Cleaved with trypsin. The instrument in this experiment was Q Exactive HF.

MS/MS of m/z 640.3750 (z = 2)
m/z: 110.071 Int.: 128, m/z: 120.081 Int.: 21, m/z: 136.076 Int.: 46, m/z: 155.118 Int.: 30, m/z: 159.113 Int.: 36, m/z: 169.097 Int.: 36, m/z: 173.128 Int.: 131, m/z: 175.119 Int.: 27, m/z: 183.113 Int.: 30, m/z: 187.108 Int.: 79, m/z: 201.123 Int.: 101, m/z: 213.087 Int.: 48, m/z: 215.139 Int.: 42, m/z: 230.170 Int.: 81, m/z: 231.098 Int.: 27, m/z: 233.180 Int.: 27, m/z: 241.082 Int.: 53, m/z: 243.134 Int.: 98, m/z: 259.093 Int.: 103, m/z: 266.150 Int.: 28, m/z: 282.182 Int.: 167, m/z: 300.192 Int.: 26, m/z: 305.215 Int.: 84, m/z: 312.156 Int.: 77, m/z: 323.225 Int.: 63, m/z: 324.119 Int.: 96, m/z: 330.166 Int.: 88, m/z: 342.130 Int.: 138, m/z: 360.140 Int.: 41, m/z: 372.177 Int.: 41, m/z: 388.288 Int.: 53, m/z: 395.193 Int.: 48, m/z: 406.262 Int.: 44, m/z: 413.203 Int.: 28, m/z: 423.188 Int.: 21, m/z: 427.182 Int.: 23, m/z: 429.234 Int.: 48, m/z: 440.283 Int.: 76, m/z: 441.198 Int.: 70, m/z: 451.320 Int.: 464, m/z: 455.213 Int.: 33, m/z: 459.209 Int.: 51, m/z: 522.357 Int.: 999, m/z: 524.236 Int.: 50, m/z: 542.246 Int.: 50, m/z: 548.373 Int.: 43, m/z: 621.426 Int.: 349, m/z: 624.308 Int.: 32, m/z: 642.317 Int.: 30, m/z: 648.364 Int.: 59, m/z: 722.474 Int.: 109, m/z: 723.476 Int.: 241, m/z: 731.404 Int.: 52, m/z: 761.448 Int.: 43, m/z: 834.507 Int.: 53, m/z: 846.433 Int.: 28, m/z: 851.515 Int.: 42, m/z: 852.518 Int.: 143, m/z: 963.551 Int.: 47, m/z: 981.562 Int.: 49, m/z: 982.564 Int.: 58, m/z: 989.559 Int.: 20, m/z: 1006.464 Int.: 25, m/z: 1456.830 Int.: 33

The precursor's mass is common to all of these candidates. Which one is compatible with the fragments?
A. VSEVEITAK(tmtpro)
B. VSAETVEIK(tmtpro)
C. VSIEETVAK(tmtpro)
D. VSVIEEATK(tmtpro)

The answer is C. Totals of matched b and y ions: 3 for A, 2 for B, 8 for C and 2 for D.

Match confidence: 99%
What each peak is:
ion	m/z
a2	159.113
b2-18	169.097
int SI-28	173.128
int SI-18	183.113
b2	187.108
int SI	201.123
int ET-18	213.087
int IE-28	215.139
int ET	231.098
int EE-18	241.082
int IE	243.134
int EE	259.093
b3-18	282.182
b3	300.192
cleaved tag	305.215
int SIE-18	312.156
int SIE	330.166
int EET-18	342.130
int EET	360.140
int IEE	372.177
b4	429.234
y1	451.320
int SIEE	459.209
y2	522.357
y3	621.426
y4	722.474
y5	851.515